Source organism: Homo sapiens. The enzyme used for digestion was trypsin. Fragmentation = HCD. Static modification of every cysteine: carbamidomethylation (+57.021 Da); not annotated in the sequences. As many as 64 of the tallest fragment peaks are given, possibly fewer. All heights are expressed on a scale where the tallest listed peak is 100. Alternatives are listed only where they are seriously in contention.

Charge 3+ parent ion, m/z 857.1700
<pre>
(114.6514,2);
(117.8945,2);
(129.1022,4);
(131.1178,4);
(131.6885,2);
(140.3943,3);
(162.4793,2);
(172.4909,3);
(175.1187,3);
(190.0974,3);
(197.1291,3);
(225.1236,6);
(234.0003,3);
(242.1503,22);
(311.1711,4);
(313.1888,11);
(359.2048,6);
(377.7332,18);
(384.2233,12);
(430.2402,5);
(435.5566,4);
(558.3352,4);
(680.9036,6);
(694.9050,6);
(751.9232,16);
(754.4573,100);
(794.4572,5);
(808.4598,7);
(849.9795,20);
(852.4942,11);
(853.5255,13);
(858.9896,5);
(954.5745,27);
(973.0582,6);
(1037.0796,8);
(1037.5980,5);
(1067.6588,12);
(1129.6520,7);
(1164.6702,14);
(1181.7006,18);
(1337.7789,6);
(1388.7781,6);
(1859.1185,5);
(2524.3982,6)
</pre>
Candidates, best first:
1) IQAALKLEHIDGVNLTVPVKAPSR (prob. 0.99)
Share of listed intensity explained: 82%
Cleavages seen: 15 of 23
Protein match: Mitochondrial mRNA pseudouridine synthase RPUSD3 (RPUSD3, Q6P087)
Location: 186-209
Protein's organism: Homo sapiens
Order not shown by the fragments: I1-Q2, L7-D11, G12-V13, P18-V19, P22-S23
Fragment annotation:
- 754.4573: y7
- 954.5745: y9
- 242.1503: b2
- 849.9795: b16-H2O++
- 377.7332: y7++
- 1181.7006: y11
- 751.9232: b14++
- 1164.6702: y22++
- 853.5255: y8
- 384.2233: b4
- 1067.6588: y10
- 313.1888: b3
- 1037.0796: y19++
- 808.4598: b15++
- 1388.7781: b13
- 694.9050: b13++
- 225.1236: b2-NH3
- 973.0582: y18++
- 359.2048: y3
- 1337.7789: y13
- 430.2402: y4
- 858.9896: b16++
- 558.3352: y5
- 197.1291: VP internal
- 175.1187: y1